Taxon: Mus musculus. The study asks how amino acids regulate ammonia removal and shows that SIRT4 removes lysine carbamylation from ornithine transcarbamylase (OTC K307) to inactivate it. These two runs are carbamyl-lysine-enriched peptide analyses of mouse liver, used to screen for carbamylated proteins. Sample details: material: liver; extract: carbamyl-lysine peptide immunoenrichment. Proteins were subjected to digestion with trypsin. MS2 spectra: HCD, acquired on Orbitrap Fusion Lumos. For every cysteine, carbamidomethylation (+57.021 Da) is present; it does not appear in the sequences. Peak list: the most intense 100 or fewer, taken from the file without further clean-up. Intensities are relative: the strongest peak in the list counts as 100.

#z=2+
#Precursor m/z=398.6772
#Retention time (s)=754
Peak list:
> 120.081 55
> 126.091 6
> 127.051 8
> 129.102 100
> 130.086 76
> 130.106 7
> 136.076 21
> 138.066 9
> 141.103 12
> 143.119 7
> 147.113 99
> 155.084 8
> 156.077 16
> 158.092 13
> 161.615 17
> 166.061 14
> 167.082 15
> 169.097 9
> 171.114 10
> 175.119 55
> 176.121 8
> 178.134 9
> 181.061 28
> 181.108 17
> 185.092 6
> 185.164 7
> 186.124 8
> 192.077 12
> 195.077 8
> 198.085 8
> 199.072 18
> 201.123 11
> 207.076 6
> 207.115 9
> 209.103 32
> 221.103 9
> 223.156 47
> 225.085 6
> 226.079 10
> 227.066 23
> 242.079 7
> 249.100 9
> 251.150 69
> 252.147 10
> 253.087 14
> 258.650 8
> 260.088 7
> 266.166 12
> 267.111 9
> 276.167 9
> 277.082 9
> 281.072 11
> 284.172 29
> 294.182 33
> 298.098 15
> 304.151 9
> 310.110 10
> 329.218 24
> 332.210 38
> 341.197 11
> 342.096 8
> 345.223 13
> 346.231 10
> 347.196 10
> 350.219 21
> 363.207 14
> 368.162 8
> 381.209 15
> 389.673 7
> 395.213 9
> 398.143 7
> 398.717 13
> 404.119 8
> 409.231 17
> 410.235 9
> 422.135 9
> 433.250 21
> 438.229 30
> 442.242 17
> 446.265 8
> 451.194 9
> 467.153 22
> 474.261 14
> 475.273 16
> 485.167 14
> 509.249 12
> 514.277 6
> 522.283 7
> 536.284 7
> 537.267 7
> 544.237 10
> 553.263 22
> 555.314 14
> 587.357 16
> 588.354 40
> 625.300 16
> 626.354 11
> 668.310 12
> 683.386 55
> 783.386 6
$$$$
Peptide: QDDGSFK (prob. 98%)
Modified residues: none
Chemical formula: C33H49N9O14
Error: -0.1 ppm
Matched intensity: 30%
Bonds covered: 5 of 6
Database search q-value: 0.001
Protein match: Protein-glutamine gamma-glutamyltransferase K (Tgm1, Q9JLF6)
Stretches of unproven order: Q1-D2
Fragment ions: F immonium at 120.081, y1-H2O at 129.102, y1-NH3 at 130.086, y1-H2O 13C at 130.106, y1 at 147.113, b2-H2O at 226.079, b2-NH3 at 227.066, internal DGS-H2O at 242.079, internal DGS at 260.088, y2 at 294.182, b3-NH3 at 342.096, y3-H2O at 363.207, y3 at 381.209, precursor-H2O^2+ at 389.673, y4 at 438.229, b5-H2O at 485.167, y5 at 553.263